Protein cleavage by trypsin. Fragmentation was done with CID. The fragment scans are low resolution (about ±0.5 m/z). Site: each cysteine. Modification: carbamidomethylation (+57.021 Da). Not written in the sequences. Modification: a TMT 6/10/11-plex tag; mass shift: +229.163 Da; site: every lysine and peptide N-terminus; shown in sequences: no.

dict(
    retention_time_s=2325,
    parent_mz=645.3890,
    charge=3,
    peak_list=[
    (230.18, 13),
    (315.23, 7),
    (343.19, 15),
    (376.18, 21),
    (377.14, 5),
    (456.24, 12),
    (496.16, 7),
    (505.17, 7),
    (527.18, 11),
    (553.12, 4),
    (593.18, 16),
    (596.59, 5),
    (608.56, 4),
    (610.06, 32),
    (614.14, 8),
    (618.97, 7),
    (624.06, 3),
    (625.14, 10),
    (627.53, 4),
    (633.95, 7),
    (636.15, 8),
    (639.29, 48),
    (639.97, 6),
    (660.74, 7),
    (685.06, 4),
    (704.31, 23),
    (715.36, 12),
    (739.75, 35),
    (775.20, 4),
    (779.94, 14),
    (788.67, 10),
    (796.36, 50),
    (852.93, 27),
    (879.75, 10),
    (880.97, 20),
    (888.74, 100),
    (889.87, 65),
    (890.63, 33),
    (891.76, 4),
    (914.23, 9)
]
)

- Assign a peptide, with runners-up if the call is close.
  LLASAGSNKEEK, probability 0.99

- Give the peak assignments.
  a1+ 315.23, b1+ 343.19, y1+ 376.18, y1+ isotope 377.14, b2+ 456.24, y4++ 496.16, y2+ 505.17, b3+ 527.18, y7++ 625.14, precursor-H2O+++ 639.29, y8++ 660.74, y9++ 704.31, b10++ 715.36, y10++ 739.75, b11++ 779.94, y11++ 796.36